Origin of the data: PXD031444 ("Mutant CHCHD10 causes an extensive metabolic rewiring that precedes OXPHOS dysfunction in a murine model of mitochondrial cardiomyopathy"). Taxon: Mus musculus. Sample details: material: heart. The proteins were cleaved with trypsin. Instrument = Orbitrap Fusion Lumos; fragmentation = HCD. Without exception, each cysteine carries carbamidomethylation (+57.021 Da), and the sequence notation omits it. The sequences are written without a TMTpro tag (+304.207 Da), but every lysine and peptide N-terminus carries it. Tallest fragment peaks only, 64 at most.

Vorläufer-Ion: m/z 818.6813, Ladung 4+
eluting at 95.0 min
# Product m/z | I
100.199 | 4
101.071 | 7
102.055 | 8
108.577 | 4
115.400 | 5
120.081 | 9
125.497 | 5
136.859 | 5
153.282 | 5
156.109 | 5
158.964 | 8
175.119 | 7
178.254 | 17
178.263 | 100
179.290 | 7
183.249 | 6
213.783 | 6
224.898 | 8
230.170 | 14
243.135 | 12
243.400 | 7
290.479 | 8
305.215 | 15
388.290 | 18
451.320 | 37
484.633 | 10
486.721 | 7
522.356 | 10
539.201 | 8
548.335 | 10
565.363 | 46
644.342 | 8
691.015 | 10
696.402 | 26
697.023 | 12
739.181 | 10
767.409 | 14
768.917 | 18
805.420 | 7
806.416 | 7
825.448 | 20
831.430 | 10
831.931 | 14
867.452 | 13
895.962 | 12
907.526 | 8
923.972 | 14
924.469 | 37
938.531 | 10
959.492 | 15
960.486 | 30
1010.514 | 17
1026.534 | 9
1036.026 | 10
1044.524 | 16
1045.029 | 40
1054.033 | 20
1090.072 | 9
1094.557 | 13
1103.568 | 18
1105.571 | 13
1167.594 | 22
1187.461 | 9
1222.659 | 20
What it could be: unknown